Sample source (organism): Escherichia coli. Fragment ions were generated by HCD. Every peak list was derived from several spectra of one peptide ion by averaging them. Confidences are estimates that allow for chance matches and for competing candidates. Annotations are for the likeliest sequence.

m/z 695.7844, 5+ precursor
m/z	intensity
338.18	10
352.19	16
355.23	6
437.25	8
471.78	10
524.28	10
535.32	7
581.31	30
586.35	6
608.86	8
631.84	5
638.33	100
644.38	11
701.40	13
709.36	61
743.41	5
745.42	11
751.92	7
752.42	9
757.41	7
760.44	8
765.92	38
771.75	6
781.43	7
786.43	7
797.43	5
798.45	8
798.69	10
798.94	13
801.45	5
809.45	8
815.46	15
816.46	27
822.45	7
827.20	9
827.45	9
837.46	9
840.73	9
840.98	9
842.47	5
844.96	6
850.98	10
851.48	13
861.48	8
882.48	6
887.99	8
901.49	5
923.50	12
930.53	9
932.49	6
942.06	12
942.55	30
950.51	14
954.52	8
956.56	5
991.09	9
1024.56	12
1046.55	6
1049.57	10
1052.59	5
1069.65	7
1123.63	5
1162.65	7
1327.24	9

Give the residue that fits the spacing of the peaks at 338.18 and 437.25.
The gap is 99.07, which matches valine (V), residue mass 99.07.

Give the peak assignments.
338.18: y2 +YR, 437.25: y3 +V, 524.28: y4 +S, 581.31: y5 +G, 638.33: y6 +G, 709.36: y7 +A, 822.45: y8 +I, 950.51: y10 +GA, 1049.57: y11 +V, 837.46: y17^2+, 887.99: y18^2+ +T, 923.50: y19^2+ +A, 760.44: b7, 956.56: b9 +PV, 1069.65: b10 +I, 535.32: b10^2+, 608.86: b11^2+ +F, 644.38: b12^2+ +A, 701.40: b13^2+ +N, 765.92: b14^2+ +E, 815.46: b15^2+ +V, 850.98: b16^2+ +A, 901.49: b17^2+ +T, 771.75: b22^3+, 809.45: b23^3+ +L, 842.47: b24^3+ +V, 861.48: b25^3+ +G, 1327.24: b26^2+ +A, 932.49: y10-H2O, 743.41: b7-NH3, 757.41: b14-NH3^2+, 851.48: b16^2+ isotope

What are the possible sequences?
KLSTMKAPVIFANEVATGLFGHLVGAIAGGSVYR
Chance of being right: 99%
Lower-ranked matches: none

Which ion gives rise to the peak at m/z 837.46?
m/z 837.46 is due to y17^2+, that is, the last 17 residues (GLFGHLVGAIAGGSVYR), charge 2+.

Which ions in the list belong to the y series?
y2, y3, y4, y5, y6, y7, y8, y10, y11, y17, y18 and y19.

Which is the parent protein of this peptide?
Metalloprotease PmbA (pmbA, P0AFK0), residues 238 to 271.